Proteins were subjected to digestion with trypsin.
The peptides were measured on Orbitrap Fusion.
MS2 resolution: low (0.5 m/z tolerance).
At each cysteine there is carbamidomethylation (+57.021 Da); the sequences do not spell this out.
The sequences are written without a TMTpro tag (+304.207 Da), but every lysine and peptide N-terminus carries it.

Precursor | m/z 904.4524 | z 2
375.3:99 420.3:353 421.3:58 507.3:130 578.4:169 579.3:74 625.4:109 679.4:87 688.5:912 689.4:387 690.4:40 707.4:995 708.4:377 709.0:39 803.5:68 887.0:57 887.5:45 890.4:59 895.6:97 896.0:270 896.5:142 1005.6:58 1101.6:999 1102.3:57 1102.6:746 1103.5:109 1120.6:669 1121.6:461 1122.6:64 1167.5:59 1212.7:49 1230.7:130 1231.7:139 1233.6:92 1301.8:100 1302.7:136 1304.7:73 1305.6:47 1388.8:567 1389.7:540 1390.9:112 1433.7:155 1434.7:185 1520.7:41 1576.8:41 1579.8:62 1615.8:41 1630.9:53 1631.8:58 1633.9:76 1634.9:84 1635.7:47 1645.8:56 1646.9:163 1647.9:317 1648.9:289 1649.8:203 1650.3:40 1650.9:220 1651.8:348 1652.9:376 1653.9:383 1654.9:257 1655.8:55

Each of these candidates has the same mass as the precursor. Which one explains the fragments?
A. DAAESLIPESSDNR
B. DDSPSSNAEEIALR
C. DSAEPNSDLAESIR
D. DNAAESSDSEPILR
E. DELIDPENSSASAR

Answer C: DSAEPNSDLAESIR. Tally of matched b and y ions: 7 for A, 4 for B, 19 for C, 4 for D and 6 for E.

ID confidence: 0.99
Peak assignments: y3 (375.3) | b1 (420.3) | b1 iso1 (421.3) | b2 (507.3) | b3 (578.4) | b3 iso1 (579.3) | a4 (679.4) | y6 (688.5) | y6 iso1 (689.4) | b4 (707.4) | b4 iso1 (708.4) | y7 (803.5) | parent-H2O^2 (895.6) | b7 (1005.6) | y10 (1101.6) | b8 (1120.6) | b8 iso1 (1121.6) | y11-H2O (1212.7) | y11 (1230.7) | b9 (1233.6) | y12 (1301.8) | b10 (1304.7) | b10 iso1 (1305.6) | y13 (1388.8) | y13 iso1 (1389.7) | b11 (1433.7) | b12 (1520.7) | b13-H2O (1615.8) | b13 (1633.9) | b13 iso1 (1634.9)